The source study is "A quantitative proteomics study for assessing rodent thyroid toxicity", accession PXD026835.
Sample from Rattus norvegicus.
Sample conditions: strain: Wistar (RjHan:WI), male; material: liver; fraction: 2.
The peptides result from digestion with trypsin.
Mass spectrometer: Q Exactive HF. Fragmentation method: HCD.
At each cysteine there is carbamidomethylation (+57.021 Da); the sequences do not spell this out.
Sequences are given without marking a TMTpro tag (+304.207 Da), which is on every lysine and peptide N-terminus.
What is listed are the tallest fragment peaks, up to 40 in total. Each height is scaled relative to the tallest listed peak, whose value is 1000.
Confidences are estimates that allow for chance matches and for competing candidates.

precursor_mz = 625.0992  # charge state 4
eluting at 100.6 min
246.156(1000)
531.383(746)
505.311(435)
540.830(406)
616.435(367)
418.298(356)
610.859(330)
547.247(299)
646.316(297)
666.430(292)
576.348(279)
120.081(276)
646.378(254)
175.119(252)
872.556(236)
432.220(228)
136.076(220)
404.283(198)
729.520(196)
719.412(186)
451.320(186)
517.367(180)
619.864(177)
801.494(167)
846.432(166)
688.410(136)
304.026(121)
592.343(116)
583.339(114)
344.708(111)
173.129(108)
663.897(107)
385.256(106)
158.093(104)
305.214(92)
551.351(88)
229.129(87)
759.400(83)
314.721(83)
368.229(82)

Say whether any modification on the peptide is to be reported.
No.

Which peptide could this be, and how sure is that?
LIPPFHAASAQLTSLVDADAR (confidence 99%)

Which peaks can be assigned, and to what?
120.08 [immonium F]; 158.09 [y1-NH3]; 175.12 [y1]; 229.13 [y2-NH3]; 246.16 [y2]; 305.21 [intact tag]; 418.30 [b1]; 432.22 [y4]; 505.31 [b6 2+]; 531.38 [b2]; 540.83 [b7 2+]; 547.25 [y5]; 576.35 [b8 2+]; 610.86 [b9-H2O 2+]; 619.86 [b9 2+]; 646.32 [y6]; 646.38 [b10-H2O 2+]; 719.41 [b11 2+]; 759.40 [y7]; 846.43 [y8]; 872.56 [b5]

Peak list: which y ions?
y1, y2, y4, y5, y6, y7 and y8.

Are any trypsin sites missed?
Missed sites: 0.